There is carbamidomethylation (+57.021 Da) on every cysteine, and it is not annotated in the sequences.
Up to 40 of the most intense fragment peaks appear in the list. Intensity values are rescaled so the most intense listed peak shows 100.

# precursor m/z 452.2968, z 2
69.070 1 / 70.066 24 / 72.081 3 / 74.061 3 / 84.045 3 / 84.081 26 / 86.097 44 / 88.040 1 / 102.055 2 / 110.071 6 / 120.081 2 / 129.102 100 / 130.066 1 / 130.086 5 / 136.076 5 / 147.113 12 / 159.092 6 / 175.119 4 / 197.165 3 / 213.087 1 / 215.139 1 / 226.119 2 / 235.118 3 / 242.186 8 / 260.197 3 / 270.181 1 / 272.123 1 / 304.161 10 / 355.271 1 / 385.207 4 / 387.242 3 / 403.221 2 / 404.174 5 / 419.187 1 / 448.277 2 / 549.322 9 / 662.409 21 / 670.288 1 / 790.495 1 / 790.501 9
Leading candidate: LKITSTIK (prob. 0.99)
Modified residues: none; Formula: C41H78N10O12; Precursor error: -1.1 ppm; Cleavages seen: 6 of 7; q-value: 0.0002; Precursor neutral mass: 902.579 Da; Order not shown by the fragments: S5-T6
Interpreted peaks:
69.070 1 unknown / 70.066 24 unknown / 72.081 3 unknown / 74.061 3 imm(T) / 84.045 3 unknown / 84.081 26 imm(K-NH3) / 86.097 44 imm(L/I) / 88.040 1 unknown / 102.055 2 unknown / 110.071 6 unknown / 120.081 2 unknown / 129.102 100 y1-H2O / 130.066 1 unknown / 130.086 5 y1-NH3 / 136.076 5 unknown / 147.113 12 y1 / 159.092 6 unknown / 175.119 4 unknown / 197.165 3 unknown / 213.087 1 unknown / 215.139 1 unknown / 226.119 2 unknown / 235.118 3 unknown / 242.186 8 b2 / 260.197 3 y2 / 270.181 1 unknown / 272.123 1 unknown / 304.161 10 unknown / 355.271 1 b3 / 385.207 4 unknown / 387.242 3 y7-NH3²⁺ / 403.221 2 int(ITST) / 404.174 5 unknown / 419.187 1 unknown / 448.277 2 y4 / 549.322 9 y5 / 662.409 21 y6 / 670.288 1 unknown / 790.495 1 unknown / 790.501 9 y7

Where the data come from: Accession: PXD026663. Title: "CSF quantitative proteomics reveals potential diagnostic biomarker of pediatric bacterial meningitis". The sample comes from Homo sapiens. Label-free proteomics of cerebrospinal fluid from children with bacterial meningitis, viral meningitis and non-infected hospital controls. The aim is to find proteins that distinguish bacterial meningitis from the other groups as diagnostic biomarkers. Conditions of this sample: material: cerebrospinal fluid. The protease used was trypsin. Note that the instrument was Q Exactive. Note that fragments of known charge are reported as if singly charged.